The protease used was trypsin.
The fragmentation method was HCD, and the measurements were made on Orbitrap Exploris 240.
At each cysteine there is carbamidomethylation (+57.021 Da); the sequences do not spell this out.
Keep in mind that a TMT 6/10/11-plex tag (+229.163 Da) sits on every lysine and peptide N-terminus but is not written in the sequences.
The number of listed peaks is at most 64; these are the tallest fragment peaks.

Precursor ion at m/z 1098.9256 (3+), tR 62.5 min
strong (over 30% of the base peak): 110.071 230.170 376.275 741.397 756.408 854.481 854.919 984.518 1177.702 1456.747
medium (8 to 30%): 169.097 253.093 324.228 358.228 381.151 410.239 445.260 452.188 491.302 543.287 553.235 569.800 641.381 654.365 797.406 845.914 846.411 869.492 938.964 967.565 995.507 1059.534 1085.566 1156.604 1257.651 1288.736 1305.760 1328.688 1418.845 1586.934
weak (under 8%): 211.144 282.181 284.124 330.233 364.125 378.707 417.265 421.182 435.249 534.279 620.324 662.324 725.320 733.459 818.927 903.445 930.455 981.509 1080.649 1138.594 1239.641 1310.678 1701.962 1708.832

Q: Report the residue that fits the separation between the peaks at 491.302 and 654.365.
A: Gap 163.063: tyrosine (Y), residue mass 163.063.

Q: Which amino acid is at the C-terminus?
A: Residue: lysine (K).

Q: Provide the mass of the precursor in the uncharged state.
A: The expression (m/z − 1.00728) × 3 evaluates to 3293.755 Da.

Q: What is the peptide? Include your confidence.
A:
1. QSPVDIDTATAQHDPALQPLLISYDK (99%)

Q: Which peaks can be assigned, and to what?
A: 110.07 imm(H); 169.10 internal PA; 211.14 internal PL; 230.17 cleaved tag; 253.09 internal HD; 282.18 internal PAL; 284.12 internal DPA; 324.23 internal PLL; 330.23 a1; 358.23 b1; 376.28 y1; 381.15 internal QHD; 410.24 internal PALQ; 417.27 a2; 421.18 internal HDPA; 445.26 b2; 452.19 internal AQHD; 491.30 y2; 641.38 b4; 654.37 y3; 741.40 y4; 756.41 b5; 797.41 b13++; 845.91 b14-H2O++; 846.41 b14-NH3++; 854.48 y5; 854.92 b14++; 869.49 b6; 903.45 b15++; 930.46 b16-NH3++; 938.96 b16++; 967.57 y6; 984.52 b7; 995.51 b17++; 1059.53 b18++; 1080.65 y7; 1085.57 b8; 1138.59 b9-H2O; 1156.60 b9; 1177.70 y8; 1239.64 b10-H2O; 1257.65 b10; 1288.74 y9-NH3; 1305.76 y9; 1310.68 b11-H2O; 1328.69 b11; 1418.85 y10; 1456.75 b12; 1586.93 y12; 1701.96 y13; 1708.83 b14

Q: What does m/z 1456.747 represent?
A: The peak at m/z 1456.747 is assigned to b12, which represents the first 12 residues (QSPVDIDTATAQ), charge 1+.

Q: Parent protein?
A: Carbonic anhydrase 2 (Ca2, P00920), residues 28 to 53 (not unique: other genes encoding it, 1).

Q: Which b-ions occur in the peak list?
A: b1, b2, b4, b5, b6, b7, b8, b9, b10, b11, b12, b13, b14, b15, b16, b17 and b18.